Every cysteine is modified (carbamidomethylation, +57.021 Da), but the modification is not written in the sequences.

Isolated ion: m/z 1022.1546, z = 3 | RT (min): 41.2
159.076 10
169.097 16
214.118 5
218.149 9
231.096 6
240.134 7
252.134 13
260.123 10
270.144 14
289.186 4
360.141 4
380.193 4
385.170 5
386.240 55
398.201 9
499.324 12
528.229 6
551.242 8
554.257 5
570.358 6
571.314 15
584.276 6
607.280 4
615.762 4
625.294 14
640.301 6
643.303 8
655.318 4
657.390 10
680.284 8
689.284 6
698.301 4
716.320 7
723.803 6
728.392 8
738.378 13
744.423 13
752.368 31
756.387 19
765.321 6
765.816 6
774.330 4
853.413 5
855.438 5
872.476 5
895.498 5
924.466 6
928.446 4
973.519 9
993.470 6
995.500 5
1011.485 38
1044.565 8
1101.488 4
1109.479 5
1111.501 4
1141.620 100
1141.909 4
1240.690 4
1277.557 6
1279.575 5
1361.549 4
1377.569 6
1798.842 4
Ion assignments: y12 = 1141.620; y4 = 386.240; b11-H3PO4 = 1011.485; internal PA = 169.097; y12++ = 571.314; internal ATP = 270.144; internal ATP-H2O = 252.134; y8 = 744.423; y5 = 499.324; b2 = 159.076; y7 = 657.390; b3 = 260.123; y2 = 218.149; y10 = 973.519; internal PATQ = 398.201; y11 = 1044.565; internal PAA = 240.134; y6 = 570.358; internal PATEE = 528.229; b13 = 1277.557; internal TE = 231.096; internal PATD = 385.170; y9 = 872.476; y13 = 1240.690; y3 = 289.186; b10 = 928.446; internal TEE = 360.141
Rank 1: SATPATDGRAT(ph)PATEESTVPATQSSALPAAK [favoured]; or SATPAT(ph)DGRATPATEESTVPATQSSALPAAK [outside chance]
Positional isomers that this scan does not fully resolve.
Protein's organism: Mus musculus; Observed mass: 3063.442 Da

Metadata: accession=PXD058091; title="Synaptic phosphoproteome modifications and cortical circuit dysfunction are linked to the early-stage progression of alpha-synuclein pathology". Source species: Mus musculus. Sample details: strain: C57; material: sensorimotor cortex homogenate; treatment: alpha-synuclein preformed fibrils; time: 3 months post-injection; extract: phosphopeptide enrichment (PolyMAC). Protein digestion was performed with trypsin. The measurements used Orbitrap Fusion Lumos as the mass spectrometer and HCD for fragmentation.